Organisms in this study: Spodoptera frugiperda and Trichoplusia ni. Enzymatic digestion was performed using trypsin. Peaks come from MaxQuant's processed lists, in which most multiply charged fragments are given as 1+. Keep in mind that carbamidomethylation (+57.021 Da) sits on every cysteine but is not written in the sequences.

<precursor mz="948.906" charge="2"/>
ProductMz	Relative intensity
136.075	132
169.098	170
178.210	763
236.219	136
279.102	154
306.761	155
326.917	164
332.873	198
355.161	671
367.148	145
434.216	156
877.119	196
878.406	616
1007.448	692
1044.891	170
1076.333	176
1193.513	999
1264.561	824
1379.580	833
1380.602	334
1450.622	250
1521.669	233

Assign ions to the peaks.
Imm-Y at 136.075 | PA internal at 169.098 | b2 at 279.102 | DPAA internal at 355.161 | y4 at 434.216 | y8 at 878.406 | y9 at 1007.448 | y10 at 1193.513 | y11 at 1264.561 | y12 at 1379.580 | y13 at 1450.622 | y14 at 1521.669

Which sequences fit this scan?
YDPAADAWESVEEMGAR
Confidence: very high

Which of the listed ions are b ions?
b2.

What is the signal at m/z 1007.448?
The ion y9 gives the peak at m/z 1007.448; it corresponds to the last 9 residues (ESVEEMGAR), charge 1+.

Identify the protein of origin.
Kelch-like protein diablo (LOC113506599, A0A7E5WYA2, Trichoplusia ni), residues 473 to 489.

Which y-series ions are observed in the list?
y4, y8, y9, y10, y11, y12, y13 and y14.